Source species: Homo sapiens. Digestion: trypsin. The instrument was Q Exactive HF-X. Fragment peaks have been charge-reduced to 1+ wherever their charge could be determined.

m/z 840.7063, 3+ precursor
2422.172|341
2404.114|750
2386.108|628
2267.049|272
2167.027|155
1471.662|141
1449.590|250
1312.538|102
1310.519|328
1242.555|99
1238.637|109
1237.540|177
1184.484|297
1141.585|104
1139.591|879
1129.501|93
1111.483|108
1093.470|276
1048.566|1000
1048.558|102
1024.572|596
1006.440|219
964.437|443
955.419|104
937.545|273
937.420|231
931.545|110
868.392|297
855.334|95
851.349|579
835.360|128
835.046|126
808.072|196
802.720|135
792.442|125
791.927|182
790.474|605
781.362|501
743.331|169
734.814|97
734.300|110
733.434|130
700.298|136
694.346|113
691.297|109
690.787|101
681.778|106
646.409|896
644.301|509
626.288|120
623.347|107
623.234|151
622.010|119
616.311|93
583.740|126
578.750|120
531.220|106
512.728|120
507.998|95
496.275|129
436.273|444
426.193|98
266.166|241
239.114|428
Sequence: HTEYLHSSS[Phospho]C[Carbamidomethyl]VDSFGSPLGLDK[Label:2H(4)], probability 75% / HTEYLHSS[Phospho]SC[Carbamidomethyl]VDSFGSPLGLDK[Label:2H(4)], probability 20%
Protein match: Zinc finger protein 644 (ZNF644, Q9H582); Position in protein: 604-625; Organism: Homo sapiens; Neutral mass: 2519.097 Da
Peak identities (first sequence): {"239.114": "b2", "266.166": "y2", "436.273": "y4", "496.275": "int(PLGLD)", "512.728": "b9-H3PO4++", "531.220": "b4", "616.311": "a5", "626.288": "b5-H2O", "644.301": "b5", "646.409": "y6", "733.434": "y7", "781.362": "b6", "790.474": "y8", "835.046": "precursor-NH3+++", "868.392": "b7", "937.420": "b8-H2O", "937.545": "y9", "955.419": "b8", "1024.572": "y10", "1139.591": "y11", "1184.484": "b10-H3PO4", "1238.637": "y12"}